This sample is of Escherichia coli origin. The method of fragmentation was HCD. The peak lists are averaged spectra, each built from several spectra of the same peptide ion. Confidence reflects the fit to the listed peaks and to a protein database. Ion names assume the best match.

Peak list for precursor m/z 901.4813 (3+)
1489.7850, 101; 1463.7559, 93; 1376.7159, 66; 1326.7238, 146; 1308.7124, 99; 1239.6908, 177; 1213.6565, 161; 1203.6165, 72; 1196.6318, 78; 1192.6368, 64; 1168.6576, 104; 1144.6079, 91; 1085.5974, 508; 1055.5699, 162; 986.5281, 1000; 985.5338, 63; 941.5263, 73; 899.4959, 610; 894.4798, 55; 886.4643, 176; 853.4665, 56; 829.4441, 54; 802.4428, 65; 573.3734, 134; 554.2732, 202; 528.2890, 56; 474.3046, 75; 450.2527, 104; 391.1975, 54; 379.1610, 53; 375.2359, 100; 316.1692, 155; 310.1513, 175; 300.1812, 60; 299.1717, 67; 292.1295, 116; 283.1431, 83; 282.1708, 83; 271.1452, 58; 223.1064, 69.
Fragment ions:
y3+ +SIR	375.2359
y4+ +V	474.3046
y5+ +V	573.3734
y7+ +ND	802.4428
y8+ +P	899.4959
y8++	450.2527
y9+ +S	986.5281
y10+ +V	1085.5974
y11+ +Q	1213.6565
y12+ +Y	1376.7159
y13+ +S	1463.7559
y21++	1144.6079
b3+ +AIM	316.1692
b9+	941.5263
b10+ +N	1055.5699
b10++	528.2890
b11+ +I	1168.6576
b12+ +A	1239.6908
b13+ +S	1326.7238
b14+ +Y	1489.7850
y11-NH3+	1196.6318
b13-H2O+	1308.7124
internal-YQ	292.1295
internal-NIA	299.1717
internal-SYQ	379.1610
internal-YQV	391.1975
ID: AIMVN[+0.9840]GRVVNIASYQVSPNDVVSIR
Estimated probability: 0.95
Bond coverage: 15 of 24
Source protein: Small ribosomal subunit protein uS4 (rpsD, P0A7V8)